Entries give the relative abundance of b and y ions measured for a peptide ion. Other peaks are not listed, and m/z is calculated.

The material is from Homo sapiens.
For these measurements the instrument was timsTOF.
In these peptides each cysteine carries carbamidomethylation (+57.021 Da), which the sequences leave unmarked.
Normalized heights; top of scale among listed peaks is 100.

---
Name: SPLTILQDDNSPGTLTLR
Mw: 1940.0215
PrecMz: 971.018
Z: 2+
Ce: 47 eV
mz: [298.176,389.251,399.224,502.335,512.308,625.392,660.404,753.451,757.457,844.489,868.477,958.532,1073.559,1097.547,1184.579,1188.585,1316.644,1429.728]
intensity: [24,21,72,39,100,32,22,63,28,24,26,34,27,16,12,29,18,5]
assignment: ["b(3)","y(3)","b(4)","y(4)","b(5)","b(6)","y(6)","b(7)","y(7)","y(8)","b(8)","y(9)","y(10)","b(10)","b(11)","y(11)","y(12)","y(13)"]

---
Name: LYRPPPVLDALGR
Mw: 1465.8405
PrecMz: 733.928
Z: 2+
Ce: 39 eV
mz: [232.140,416.262,433.256,531.289,644.373,724.414,823.482,937.547,1034.599,1051.594,1122.631,1235.715,1292.736]
intensity: [37,37,100,42,27,8,18,42,6,27,16,23,41]
assignment: ["y(2)","y(4)","b(3)","y(5)","y(6)","b(6)","b(7)","y(9)","y(10)","b(9)","b(10)","b(11)","b(12)"]

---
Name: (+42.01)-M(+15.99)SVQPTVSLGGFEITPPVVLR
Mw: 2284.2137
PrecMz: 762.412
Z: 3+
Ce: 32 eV
mz: [288.203,340.726,387.271,512.313,583.393,680.445,781.493,891.512,894.577,955.541,1023.620,1170.688,1227.710,1284.731]
intensity: [18,25,18,25,14,100,47,16,19,20,19,10,13,13]
assignment: ["y(2)","y(6)(2+)","y(3)","y(9)(2+)","y(5)","y(6)","y(7)","y(17)(2+)","y(8)","y(18)(2+)","y(9)","y(10)","y(11)","y(12)"]

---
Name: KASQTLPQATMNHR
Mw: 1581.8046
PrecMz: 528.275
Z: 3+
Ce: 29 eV
mz: [365.177,415.230,426.221,477.732,516.278,557.261,629.362,658.309,726.414,729.346,854.473,857.405,954.457,1067.542]
intensity: [63,46,58,70,63,21,53,72,100,71,64,46,41,51]
assignment: ["y(6)(2+)","b(4)","y(3)","y(8)(2+)","b(5)","y(4)","b(6)","y(5)","b(7)","y(6)","b(8)","y(7)","y(8)","y(9)"]

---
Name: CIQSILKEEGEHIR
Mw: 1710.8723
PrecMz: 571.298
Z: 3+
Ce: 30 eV
mz: [402.181,555.799,612.341,655.857,715.381,719.886,869.411,997.506,1223.674]
intensity: [42,76,45,72,73,46,26,100,18]
assignment: ["b(3)","y(9)(2+)","y(10)(2+)","y(11)(2+)","b(6)","y(12)(2+)","y(7)","y(8)","y(10)"]